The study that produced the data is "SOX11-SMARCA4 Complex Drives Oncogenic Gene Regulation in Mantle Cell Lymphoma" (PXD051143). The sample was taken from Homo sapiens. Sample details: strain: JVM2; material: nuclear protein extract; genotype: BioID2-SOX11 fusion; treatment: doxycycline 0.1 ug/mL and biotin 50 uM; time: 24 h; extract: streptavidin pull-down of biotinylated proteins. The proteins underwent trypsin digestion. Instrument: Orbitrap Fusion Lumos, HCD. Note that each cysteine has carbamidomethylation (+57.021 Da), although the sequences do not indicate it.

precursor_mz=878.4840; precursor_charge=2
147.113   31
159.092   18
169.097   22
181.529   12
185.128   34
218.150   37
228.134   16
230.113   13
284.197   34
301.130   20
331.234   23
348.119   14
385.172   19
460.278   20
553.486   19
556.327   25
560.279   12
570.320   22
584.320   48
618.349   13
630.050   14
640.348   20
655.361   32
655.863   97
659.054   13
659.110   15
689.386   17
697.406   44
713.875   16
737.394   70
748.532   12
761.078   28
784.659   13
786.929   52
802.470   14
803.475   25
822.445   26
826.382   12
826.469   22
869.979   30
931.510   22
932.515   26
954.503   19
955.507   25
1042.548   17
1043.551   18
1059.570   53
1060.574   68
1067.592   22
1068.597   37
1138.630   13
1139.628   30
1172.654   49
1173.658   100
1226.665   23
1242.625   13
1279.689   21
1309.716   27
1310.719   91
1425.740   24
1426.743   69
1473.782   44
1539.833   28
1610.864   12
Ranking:
#1 IAVYHLQELASAELAK 99%
Chemical formula: C80H130N20O24; Mass error: -1.8 ppm; Bonds covered: 13 of 15; Neutral mass: 1754.953 Da; Stretches of unproven order: I1-A2, S11-A12
Peak labels:
147.113   31 "y1"
159.092   18 "unassigned"
169.097   22 "unassigned"
181.529   12 "unassigned"
185.128   34 "b2"
218.150   37 "y2"
228.134   16 "unassigned"
230.113   13 "int ASA"
284.197   34 "b3"
301.130   20 "unassigned"
331.234   23 "y3"
348.119   14 "unassigned"
385.172   19 "unassigned"
460.278   20 "y4"
553.486   19 "unassigned"
556.327   25 "a5"
560.279   12 "unassigned"
570.320   22 "unassigned"
584.320   48 "b5"
618.349   13 "y6"
630.050   14 "unassigned"
640.348   20 "unassigned"
655.361   32 "y12++"
655.863   97 "unassigned"
659.054   13 "unassigned"
659.110   15 "unassigned"
689.386   17 "y7"
697.406   44 "b6"
713.875   16 "unassigned"
737.394   70 "unassigned"
748.532   12 "unassigned"
761.078   28 "unassigned"
784.659   13 "unassigned"
786.929   52 "unassigned"
802.470   14 "y8"
803.475   25 "unassigned"
822.445   26 "unassigned"
826.382   12 "unassigned"
826.469   22 "unassigned"
869.979   30 "p-NH3++"
931.510   22 "y9"
932.515   26 "unassigned"
954.503   19 "b8"
955.507   25 "unassigned"
1042.548   17 "y10-NH3"
1043.551   18 "y10-NH3 M+1"
1059.570   53 "y10"
1060.574   68 "y10 M+1"
1067.592   22 "b9"
1068.597   37 "unassigned"
1138.630   13 "b10"
1139.628   30 "unassigned"
1172.654   49 "y11"
1173.658   100 "unassigned"
1226.665   23 "unassigned"
1242.625   13 "unassigned"
1279.689   21 "unassigned"
1309.716   27 "y12"
1310.719   91 "unassigned"
1425.740   24 "b13"
1426.743   69 "unassigned"
1473.782   44 "unassigned"
1539.833   28 "unassigned"
1610.864   12 "unassigned"